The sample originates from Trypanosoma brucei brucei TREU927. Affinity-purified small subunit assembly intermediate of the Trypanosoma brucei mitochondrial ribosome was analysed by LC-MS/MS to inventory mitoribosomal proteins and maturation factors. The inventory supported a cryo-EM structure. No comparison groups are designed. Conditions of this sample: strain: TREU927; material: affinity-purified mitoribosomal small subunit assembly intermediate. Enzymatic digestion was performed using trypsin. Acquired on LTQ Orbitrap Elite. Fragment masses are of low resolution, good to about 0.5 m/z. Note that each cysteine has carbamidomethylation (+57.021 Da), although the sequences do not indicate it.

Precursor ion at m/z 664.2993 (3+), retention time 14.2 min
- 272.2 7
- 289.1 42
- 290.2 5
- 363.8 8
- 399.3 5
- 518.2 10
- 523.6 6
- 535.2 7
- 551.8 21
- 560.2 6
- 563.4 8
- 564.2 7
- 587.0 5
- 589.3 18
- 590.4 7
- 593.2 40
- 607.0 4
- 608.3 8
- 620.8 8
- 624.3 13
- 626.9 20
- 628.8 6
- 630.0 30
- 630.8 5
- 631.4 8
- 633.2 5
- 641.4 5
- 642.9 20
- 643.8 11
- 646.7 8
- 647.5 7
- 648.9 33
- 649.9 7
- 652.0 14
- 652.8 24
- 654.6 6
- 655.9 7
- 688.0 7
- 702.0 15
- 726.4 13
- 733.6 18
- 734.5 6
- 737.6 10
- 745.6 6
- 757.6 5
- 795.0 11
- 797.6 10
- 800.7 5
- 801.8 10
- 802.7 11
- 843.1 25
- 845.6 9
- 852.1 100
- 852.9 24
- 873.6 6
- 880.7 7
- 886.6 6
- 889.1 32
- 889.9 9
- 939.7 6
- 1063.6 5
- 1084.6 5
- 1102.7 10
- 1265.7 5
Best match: LTSSHYCTLMAHANDNR
Certainty: 0.99
Modifications: only the fixed ones; Monoisotopic mass: 1989.8785 Da; Precursor mass error: -1.2 ppm; Share of listed intensity explained: 56%; Backbone bonds with an ion: 12 of 16; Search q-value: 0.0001; Organism: Trypanosoma brucei; Neutral mass: 1989.876 Da; Residues the ladder does not order: C7-L9, N14-D15, N16-R17
Peaks accounted for:
- y2+, 289.1
- y4+, 518.2
- y5+, 589.3
- y6+, 726.4
- y6++, 363.8
- y7+, 797.6
- y7++, 399.3
- y11++, 652.0
- y12++, 733.6
- y13++, 801.8
- y14++, 845.6
- y15++, 889.1
- y15+++, 593.2
- y16++, 939.7
- y16+++, 626.9
- b9+, 1063.6
- b11+, 1265.7
- b12++, 702.0
- b13++, 737.6
- b15++, 852.1
- y2-NH3+, 272.2
- y11-H2O++, 642.9
- b11-H2O++, 624.3
- b15-H2O++, 843.1
- y5+ isotope, 590.4